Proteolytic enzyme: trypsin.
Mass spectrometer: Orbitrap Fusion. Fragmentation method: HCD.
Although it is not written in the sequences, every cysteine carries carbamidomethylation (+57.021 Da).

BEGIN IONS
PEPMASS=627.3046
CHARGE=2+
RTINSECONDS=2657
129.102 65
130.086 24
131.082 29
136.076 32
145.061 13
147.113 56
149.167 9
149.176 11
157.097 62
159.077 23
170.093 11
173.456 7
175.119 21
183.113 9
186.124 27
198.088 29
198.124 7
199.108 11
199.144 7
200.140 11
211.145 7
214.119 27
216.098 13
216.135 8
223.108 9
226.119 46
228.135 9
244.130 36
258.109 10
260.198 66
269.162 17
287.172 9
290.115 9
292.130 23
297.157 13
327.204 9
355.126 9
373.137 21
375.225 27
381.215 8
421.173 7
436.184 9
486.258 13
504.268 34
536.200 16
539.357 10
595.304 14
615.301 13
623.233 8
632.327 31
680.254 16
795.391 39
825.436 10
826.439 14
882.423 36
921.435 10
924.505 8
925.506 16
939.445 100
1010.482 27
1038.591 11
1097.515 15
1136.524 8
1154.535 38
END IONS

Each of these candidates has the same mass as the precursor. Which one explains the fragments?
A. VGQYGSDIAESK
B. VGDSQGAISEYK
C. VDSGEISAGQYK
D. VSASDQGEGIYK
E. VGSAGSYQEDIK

Option E: VGSAGSYQEDIK.

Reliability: 0.99
Interpreted peaks: 939.445: y8, 260.198: y2, 129.102: a2, 157.097: b2, 147.113: y1, 226.119: b3-H2O, 795.391: y6, 1154.535: y11, 244.130: b3, 882.423: y7, 504.268: y4, 136.076: imm. Y, 632.327: y5, 198.088: internal GSA-H2O, 131.082: internal SA-CO, 375.225: y3, 1010.482: y9, 130.086: y1-NH3, 292.130: internal YQ, 159.077: internal SA, 373.137: internal QED, 536.200: internal YQED, 1097.515: y10, 615.301: y5-NH3, 297.157: b4-H2O, 486.258: y4-H2O, 216.098: internal GSA, 145.061: internal GS, 921.435: y8-H2O, 258.109: internal QE, 355.126: internal QED-H2O, 436.184: internal GSYQ, 216.135: a3, 1136.524: y11-H2O, 421.173: internal YQE